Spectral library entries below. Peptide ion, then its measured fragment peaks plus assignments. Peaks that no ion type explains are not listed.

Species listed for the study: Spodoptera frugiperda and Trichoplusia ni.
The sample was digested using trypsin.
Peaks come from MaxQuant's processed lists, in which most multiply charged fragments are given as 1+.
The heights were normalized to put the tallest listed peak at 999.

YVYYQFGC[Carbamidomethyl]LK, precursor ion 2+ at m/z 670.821
120.08	48	imm F
129.10	46	y1-H2O
130.09	30	y1-NH3
133.04	32	imm C(cam)
136.08	999	imm Y
147.11	56	y1
218.06	29	int(GC[Carbamidomethyl])
235.14	560	a2
242.19	10	y2-H2O
246.13	16	int(C[Carbamidomethyl]L-CO)
260.20	48	y2
263.14	197	b2
274.12	23	int(C[Carbamidomethyl]L)
292.13	41	int(YQ)
299.14	119	int(YY-CO)
327.13	35	int(YY)
331.14	12	int(GC[Carbamidomethyl]L)
333.16	32	int(QFG)
365.13	69	int(FGC[Carbamidomethyl])
420.23	58	y3
426.20	26	b3
455.19	33	int(YYQ)
477.25	120	y4
493.19	10	int(QFGC[Carbamidomethyl])
624.32	161	y5
735.35	97	y6-NH3
752.38	64	y6
915.44	97	y7
1078.50	118	y8
1177.57	10	y9
Reliability: 99%

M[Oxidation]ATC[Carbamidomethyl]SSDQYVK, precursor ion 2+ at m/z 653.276
129.10	308	y1-H2O
130.09	303	y1-NH3
133.04	88	imm C(cam)
136.08	408	imm Y
145.10	26	int(AT-CO)
147.11	517	y1
155.08	435	b2-CH4SO
173.09	50	int(AT)
191.08	999	a2
219.08	947	b2
228.17	32	y2-H2O
234.09	26	int(TC[Carbamidomethyl]-CO)
244.09	77	int(DQ)
246.18	209	y2
248.07	31	int(C[Carbamidomethyl]S)
256.13	121	b3-CH4SO
262.09	85	int(TC[Carbamidomethyl])
292.13	50	a3
302.12	84	b3-H2O
320.13	128	b3
331.13	51	int(SDQ)
349.11	28	int(TC[Carbamidomethyl]S)
391.20	28	int(QYV)
407.15	50	int(DQY)
409.24	175	y3
418.16	65	int(SSDQ)
450.13	46	int(C[Carbamidomethyl]SSD)
494.19	51	int(SDQY)
519.29	45	y4-H2O
520.28	116	y4-NH3
537.30	161	y4
739.36	162	y6
808.38	27	y7-H2O
826.39	339	y7
833.31	35	b8-CH4SO
969.39	49	y8-NH3
986.42	279	y8
1069.46	98	y9-H2O
1087.47	263	y9
1158.51	69	y10
Reliability: 99%

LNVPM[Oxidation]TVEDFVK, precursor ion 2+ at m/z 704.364
120.08	170	imm F
129.10	133	y1-H2O
130.09	91	y1-NH3
147.11	151	y1
200.14	88	a2
211.11	158	b2-NH3
228.13	999	b2
246.18	36	y2
312.16	20	int(TVE-H2O)
327.20	43	b3
328.13	26	int(PM[Oxidation]T-H2O)
330.17	40	int(TVE)
346.14	50	int(PM[Oxidation]T)
392.14	25	int(EDF)
393.25	66	y3
445.21	40	int(VPM[Oxidation]T)
508.28	42	y4
574.26	63	int(PM[Oxidation]TVE)
637.32	69	y5
689.28	75	int(PM[Oxidation]TVED)
736.38	48	y6
819.43	17	y7-H2O
837.44	143	y7
920.47	56	y8-CH4SO
984.47	58	y8
1017.53	415	y9-CH4SO
1063.51	50	y9-H2O
1081.52	470	y9
1180.58	32	y10
Reliability: 99%

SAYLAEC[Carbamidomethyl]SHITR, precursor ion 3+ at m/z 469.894
110.07	480	imm H
112.09	18	imm R-NH3
131.08	357	a2
133.04	64	imm C(cam)
136.08	999	imm Y
157.13	101	int(LA-CO)
158.09	38	y1-NH3
159.08	123	b2
173.09	87	int(AE-CO)
175.12	282	y1
185.13	88	int(LA)
187.14	76	int(IT-CO)
197.10	18	int(SH-CO)
197.13	17	int(IT-H2O)
201.09	52	int(AE)
207.11	44	int(AY-CO)
215.14	25	int(IT)
225.10	38	int(SH)
235.11	19	int(AY)
249.16	213	int(YL-CO)
276.17	93	y2
277.15	65	int(YL)
314.17	19	int(LAE)
322.14	41	b3
338.18	18	int(SHI)
385.13	16	int(C[Carbamidomethyl]SH)
389.25	103	y3
526.31	120	y4
613.34	151	y5
756.35	18	y6-NH3
773.37	301	y6
884.40	123	y7-H2O
902.41	166	y7
973.45	313	y8
1086.53	49	y9
Reliability: 99%

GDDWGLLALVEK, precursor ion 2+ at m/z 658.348
129.10	142	y1-H2O
130.09	87	y1-NH3
145.06	71	a2
147.11	195	y1
159.09	999	imm W
173.06	234	b2
258.14	221	y2-H2O
276.16	201	y2
284.20	161	int(GLL)
288.08	167	b3
298.21	165	int(LLA)
355.23	221	int(GLLA)
357.19	38	int(WGL)
359.13	70	int(DWG)
375.22	243	y3
397.28	48	int(LALV)
413.24	27	int(ALVE)
446.17	92	a4
472.22	28	int(DWGL)
474.16	40	b4
488.31	186	y4
531.19	38	b5
559.35	224	y5
672.43	253	y6
785.52	103	y7
842.53	455	y8
1011.59	23	y9-NH3
Reliability: 99%